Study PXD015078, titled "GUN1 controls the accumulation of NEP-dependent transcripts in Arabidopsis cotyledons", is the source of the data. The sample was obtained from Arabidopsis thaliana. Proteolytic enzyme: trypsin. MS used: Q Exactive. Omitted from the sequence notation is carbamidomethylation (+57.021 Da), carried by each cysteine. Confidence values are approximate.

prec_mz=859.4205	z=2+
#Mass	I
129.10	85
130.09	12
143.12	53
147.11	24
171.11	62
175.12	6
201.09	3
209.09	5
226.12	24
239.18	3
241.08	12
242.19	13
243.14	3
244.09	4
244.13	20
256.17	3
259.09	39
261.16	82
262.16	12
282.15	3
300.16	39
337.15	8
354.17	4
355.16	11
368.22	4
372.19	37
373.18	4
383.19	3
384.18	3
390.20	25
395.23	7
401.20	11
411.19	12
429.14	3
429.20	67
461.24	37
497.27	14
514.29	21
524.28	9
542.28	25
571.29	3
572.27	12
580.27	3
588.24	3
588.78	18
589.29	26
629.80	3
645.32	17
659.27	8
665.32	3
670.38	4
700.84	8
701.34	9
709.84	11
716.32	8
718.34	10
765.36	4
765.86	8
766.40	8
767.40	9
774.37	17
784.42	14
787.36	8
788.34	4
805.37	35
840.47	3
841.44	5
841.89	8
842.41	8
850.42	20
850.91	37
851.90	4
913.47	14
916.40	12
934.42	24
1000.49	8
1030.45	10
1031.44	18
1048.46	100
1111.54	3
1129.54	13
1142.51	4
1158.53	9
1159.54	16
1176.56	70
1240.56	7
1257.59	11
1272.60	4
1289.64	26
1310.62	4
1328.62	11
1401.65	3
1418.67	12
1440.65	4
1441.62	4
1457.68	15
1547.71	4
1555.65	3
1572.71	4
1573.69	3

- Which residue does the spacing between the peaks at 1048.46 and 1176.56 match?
  It works out to 128.10, which fits lysine (K) (residue mass 128.09).

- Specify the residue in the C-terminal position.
  Lysine (K).

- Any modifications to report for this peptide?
  Nope.

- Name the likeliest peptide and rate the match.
  GLEELKNESEQAENK - near certain, 99%

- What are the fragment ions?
  147.11 -> y1; 261.16 -> y2; 390.20 -> y3; 461.24 -> y4; 589.29 -> y5; 718.34 -> y6; 805.37 -> y7; 934.42 -> y8; 1048.46 -> y9; 1176.56 -> y10; 588.78 -> y10^2; 1289.64 -> y11; 645.32 -> y11^2; 1418.67 -> y12; 709.84 -> y12^2; 1547.71 -> y13; 774.37 -> y13^2; 171.11 -> b2; 300.16 -> b3; 429.20 -> b4; 542.28 -> b5; 670.38 -> b6; 784.42 -> b7; 913.47 -> b8; 1000.49 -> b9; 1129.54 -> b10; 1257.59 -> b11; 1328.62 -> b12; 1457.68 -> b13; 129.10 -> y1-H2O; 130.09 -> y1-NH3; 244.13 -> y2-NH3; 372.19 -> y3-H2O; 373.18 -> y3-NH3; 571.29 -> y5-H2O; 572.27 -> y5-NH3; 787.36 -> y7-H2O; 788.34 -> y7-NH3; 916.40 -> y8-H2O; 1030.45 -> y9-H2O; 1031.44 -> y9-NH3; 1158.53 -> y10-H2O; 1159.54 -> y10-NH3; 580.27 -> y10-NH3^2; 1272.60 -> y11-NH3; 1401.65 -> y12-NH3; 700.84 -> y12-H2O^2; 701.34 -> y12-NH3^2; 765.36 -> y13-H2O^2; 765.86 -> y13-NH3^2; 282.15 -> b3-H2O; 411.19 -> b4-H2O; 524.28 -> b5-H2O; 767.40 -> b7-NH3; 1111.54 -> b10-H2O; 1240.56 -> b11-NH3; 1310.62 -> b12-H2O; 1440.65 -> b13-NH3; 143.12 -> a2; 401.20 -> a4; 514.29 -> a5; 850.42 -> p-H2O^2; 850.91 -> p-NH3^2; 201.09 -> internal AE; 241.08 -> internal EE-H2O; 242.19 -> internal LK; 244.09 -> internal NE; 259.09 -> internal EE

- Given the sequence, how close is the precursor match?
  Against the calculated m/z of 859.4156, the error is +5.7 ppm.

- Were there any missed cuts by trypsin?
  1 altogether: after K6.